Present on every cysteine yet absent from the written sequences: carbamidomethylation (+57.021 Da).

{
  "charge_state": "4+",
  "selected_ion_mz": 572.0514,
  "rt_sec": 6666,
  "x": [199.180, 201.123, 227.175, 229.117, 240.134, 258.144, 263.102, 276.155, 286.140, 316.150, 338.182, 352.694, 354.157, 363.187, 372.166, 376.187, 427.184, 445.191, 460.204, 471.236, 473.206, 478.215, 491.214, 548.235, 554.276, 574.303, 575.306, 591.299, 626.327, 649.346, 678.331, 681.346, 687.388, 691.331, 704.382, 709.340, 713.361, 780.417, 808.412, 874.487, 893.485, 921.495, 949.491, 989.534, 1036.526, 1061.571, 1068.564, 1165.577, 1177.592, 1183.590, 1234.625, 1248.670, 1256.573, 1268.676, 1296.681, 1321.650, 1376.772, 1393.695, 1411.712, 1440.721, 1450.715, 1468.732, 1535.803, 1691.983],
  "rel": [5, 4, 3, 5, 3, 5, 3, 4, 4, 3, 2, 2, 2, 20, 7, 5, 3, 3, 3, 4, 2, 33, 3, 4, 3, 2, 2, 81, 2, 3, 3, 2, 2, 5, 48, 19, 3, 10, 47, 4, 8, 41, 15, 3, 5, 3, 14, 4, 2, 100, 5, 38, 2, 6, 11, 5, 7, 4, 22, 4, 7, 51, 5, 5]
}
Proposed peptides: {"FSHVTHVIFDLDGLILDSEK": 0.99}
PTMs: none; Chemical formula: C105H161N25O32; Precursor mass error: +1.1 ppm; Protein match: Uncharacterized protein (g.14112, A0A1B6GTZ3); Precursor neutral mass: 2284.176 Da; Peptide ends: one end was not made by the enzyme
Fragment annotation:
276.155	y2
363.187	y3
478.215	y4
591.299	y5
704.382	y6
352.694	y6(2+)
874.487	y8
372.166	b3
471.236	b4
709.340	b6
808.412	b7
921.495	b8
1068.564	b9
1183.590	b10
1296.681	b11
1411.712	b12
1468.732	b13
258.144	y2-H2O
460.204	y4-H2O
780.417	y14-NH3(2+)
354.157	b3-H2O
554.276	b5-H2O
691.331	b6-H2O
1165.577	b10-H2O
1393.695	b12-H2O
1450.715	b13-H2O
681.346	a6
1268.676	a11
1440.721	a13
199.180	internal LI-CO
201.123	internal VT
227.175	internal LI
229.117	internal DL
263.102	internal FD
286.140	internal LDG
316.150	internal LDS
338.182	internal HVT
376.187	internal IFD
445.191	internal LDSE
491.214	internal FDLD

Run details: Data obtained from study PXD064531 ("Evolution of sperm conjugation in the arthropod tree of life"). Conditions of this sample: organism: Cuerna striata; material: spermatostyles (pooled from several males); extract: SDS-PAGE gel slice, in-gel tryptic digest; fraction: gel slice 3. Digestion: trypsin. The peptides were measured on Orbitrap Fusion Lumos.